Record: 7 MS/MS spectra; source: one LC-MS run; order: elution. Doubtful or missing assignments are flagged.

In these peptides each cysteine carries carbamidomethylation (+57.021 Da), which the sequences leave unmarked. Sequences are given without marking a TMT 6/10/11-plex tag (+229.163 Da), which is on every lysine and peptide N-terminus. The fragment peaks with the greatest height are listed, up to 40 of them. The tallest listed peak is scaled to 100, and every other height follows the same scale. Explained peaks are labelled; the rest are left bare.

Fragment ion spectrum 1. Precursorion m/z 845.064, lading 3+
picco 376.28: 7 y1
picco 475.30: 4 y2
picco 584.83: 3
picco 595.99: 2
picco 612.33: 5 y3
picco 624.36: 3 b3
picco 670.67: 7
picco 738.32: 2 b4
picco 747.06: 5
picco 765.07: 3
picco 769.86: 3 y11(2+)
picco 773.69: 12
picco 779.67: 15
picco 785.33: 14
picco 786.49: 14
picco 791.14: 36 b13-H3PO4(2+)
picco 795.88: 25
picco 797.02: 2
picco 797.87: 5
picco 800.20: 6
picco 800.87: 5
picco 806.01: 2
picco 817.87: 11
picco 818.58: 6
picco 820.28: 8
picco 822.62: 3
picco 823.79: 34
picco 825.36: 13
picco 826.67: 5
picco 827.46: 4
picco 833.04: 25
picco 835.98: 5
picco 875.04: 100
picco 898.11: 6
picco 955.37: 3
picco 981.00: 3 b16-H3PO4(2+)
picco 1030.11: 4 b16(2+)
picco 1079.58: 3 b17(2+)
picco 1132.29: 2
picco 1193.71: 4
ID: S(ph)QVNGEAGSYEM(ox)TNQHVK (90%)
PTMs: phosphorylation on S1 and oxidation on M12
Protein match: CTD small phosphatase-like protein 2 (CTDSPL2, Q05D32)
Stretches of unproven order: S1-V3, G5-A7, G8-Q15

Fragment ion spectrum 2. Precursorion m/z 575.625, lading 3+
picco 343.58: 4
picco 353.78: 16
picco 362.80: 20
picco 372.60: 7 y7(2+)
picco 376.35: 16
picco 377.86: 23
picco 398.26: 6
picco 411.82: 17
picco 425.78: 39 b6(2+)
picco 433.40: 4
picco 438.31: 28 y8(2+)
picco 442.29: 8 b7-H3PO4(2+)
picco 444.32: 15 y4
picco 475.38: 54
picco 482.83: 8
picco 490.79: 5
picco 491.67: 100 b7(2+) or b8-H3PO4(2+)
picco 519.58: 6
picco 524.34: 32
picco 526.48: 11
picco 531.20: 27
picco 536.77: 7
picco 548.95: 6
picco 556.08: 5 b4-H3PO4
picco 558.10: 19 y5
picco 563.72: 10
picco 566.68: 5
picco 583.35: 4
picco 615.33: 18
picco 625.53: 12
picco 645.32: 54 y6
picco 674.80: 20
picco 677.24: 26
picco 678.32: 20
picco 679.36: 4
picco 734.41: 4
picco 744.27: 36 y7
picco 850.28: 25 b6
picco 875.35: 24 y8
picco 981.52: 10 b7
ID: VASS(ph)PVMVSNPATR (70%); alternatively VAS(ph)SPVMVSNPATR (20%)
The site of the modification is ambiguous.
Protein match: Host cell factor 1 (HCFC1, P51610)

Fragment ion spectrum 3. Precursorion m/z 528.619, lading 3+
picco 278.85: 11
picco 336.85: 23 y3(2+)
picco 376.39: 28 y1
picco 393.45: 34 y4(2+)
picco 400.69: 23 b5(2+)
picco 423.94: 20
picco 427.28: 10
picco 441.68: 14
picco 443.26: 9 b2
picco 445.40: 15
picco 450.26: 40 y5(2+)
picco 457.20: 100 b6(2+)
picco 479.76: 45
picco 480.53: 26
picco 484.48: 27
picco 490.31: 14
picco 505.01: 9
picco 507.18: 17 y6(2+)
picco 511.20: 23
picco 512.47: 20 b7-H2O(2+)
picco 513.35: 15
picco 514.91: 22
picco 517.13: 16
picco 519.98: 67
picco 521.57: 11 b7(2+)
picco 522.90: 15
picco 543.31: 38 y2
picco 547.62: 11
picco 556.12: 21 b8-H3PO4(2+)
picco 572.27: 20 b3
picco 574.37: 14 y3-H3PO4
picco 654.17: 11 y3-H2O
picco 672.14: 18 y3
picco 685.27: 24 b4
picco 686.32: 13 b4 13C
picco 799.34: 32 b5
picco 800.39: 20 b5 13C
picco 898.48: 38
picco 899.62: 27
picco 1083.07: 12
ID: NVEINLES(ph)K (99%)
PTMs: phosphorylation on S8
Protein match: Telomere-associated protein RIF1 (RIF1, Q5UIP0)
Stretches of unproven order: N1-V2

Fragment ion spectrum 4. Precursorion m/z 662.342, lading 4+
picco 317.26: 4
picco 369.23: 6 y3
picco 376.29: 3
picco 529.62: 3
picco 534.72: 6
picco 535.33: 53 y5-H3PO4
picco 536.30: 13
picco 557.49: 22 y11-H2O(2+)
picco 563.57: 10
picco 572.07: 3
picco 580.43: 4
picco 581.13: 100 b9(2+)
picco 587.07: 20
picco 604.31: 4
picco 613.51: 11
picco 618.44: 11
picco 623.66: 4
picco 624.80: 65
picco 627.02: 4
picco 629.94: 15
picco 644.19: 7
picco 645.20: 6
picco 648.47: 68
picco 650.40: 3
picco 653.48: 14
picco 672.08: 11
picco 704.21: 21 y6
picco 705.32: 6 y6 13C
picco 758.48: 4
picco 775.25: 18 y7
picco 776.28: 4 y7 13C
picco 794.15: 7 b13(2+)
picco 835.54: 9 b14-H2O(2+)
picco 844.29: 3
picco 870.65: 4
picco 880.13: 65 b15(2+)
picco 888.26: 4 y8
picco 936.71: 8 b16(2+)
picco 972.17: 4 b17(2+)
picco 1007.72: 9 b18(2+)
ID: DPTPRPPGLPEEATALAAPS(ph)PPR (90%)
PTMs: phosphorylation on S20
Protein match: Scavenger receptor class F member 2 (SCARF2, Q96GP6)
Stretches of unproven order: D1-L9, P10-A13, T14-A15, P19-S20, P21-R23

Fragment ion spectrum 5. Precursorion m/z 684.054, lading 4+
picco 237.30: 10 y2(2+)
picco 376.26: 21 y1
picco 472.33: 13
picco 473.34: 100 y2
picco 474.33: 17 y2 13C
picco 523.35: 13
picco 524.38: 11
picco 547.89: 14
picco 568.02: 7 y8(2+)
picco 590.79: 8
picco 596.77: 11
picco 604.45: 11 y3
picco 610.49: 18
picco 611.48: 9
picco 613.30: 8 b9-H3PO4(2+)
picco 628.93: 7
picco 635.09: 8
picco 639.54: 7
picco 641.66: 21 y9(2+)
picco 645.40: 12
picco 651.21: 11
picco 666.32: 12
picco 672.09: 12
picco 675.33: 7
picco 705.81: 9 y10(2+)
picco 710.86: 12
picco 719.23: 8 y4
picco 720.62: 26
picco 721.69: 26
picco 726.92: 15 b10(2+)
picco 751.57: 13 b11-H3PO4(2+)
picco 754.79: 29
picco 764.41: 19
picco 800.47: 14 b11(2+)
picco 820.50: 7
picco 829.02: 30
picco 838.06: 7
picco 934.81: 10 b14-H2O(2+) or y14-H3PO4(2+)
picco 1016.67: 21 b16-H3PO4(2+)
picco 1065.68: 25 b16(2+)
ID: SVAS(ph)NQS(ph)EMEFSSLQDMPK (55%); alternatively S(ph)VAS(ph)NQSEMEFSSLQDMPK (20%); alternatively S(ph)VASNQS(ph)EMEFSSLQDMPK (20%)
The site of the modification is ambiguous.
Protein match: Cell cycle and apoptosis regulator protein 2 (CCAR2, Q8N163)

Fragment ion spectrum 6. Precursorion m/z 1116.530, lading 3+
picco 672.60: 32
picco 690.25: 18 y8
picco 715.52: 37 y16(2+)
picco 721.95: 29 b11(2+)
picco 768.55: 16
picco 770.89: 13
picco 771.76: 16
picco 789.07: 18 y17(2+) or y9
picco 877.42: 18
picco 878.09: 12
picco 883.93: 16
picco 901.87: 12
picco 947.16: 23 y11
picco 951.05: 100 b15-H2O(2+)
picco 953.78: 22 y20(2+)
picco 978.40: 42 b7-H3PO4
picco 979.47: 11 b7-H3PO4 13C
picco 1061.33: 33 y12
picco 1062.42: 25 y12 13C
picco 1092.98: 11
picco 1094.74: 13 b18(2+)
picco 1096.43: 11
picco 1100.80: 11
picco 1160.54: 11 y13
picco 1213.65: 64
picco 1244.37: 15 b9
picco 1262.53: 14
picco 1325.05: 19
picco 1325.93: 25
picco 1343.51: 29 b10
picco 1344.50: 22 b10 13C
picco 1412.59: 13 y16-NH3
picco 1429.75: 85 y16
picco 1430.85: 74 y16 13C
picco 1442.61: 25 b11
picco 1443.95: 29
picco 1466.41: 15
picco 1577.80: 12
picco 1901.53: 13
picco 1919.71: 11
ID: S(ph)PSQSS(ph)LPAVVVETFPATVNGTVEGGSGAGR (35%); alternatively S(ph)PSQS(ph)SLPAVVVETFPATVNGTVEGGSGAGR (30%); alternatively S(ph)PS(ph)QSSLPAVVVETFPATVNGTVEGGSGAGR (10%); alternatively SPSQS(ph)S(ph)LPAVVVETFPATVNGTVEGGSGAGR (5%); alternatively anything else (20%)
The site of the modification is ambiguous.

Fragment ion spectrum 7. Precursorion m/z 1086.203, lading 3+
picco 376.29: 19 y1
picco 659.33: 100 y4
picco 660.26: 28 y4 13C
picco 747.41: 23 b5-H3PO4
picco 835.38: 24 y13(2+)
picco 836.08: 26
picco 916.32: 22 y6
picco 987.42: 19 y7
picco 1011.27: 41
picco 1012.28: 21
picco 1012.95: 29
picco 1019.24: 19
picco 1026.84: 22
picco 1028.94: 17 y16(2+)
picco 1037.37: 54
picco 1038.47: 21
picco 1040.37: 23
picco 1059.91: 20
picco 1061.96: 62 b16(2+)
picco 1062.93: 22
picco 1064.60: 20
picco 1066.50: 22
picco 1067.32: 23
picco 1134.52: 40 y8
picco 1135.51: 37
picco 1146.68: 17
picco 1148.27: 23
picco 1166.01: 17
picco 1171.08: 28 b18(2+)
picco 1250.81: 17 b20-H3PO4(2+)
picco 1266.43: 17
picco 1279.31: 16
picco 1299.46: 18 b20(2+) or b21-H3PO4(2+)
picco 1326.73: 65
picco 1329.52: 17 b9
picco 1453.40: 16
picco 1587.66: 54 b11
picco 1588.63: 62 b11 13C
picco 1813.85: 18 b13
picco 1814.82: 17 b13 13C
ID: STFS(ph)LPEEEEEPEPLVFAEQPSVK (45%); alternatively S(ph)TFSLPEEEEEPEPLVFAEQPSVK (25%); alternatively ST(ph)FSLPEEEEEPEPLVFAEQPSVK (20%)
The site of the modification is ambiguous.
Protein match: E3 ubiquitin-protein ligase TRAF7 (TRAF7, Q6Q0C0)

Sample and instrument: The sample originates from Homo sapiens. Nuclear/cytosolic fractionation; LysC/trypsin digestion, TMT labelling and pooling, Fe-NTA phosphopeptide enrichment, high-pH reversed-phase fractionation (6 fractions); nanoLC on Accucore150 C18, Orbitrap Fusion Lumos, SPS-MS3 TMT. For digestion, trypsin was used. Instrument used: Orbitrap Fusion Lumos. Fragmentation used: CID. The fragment scans are low resolution (about ±0.5 m/z).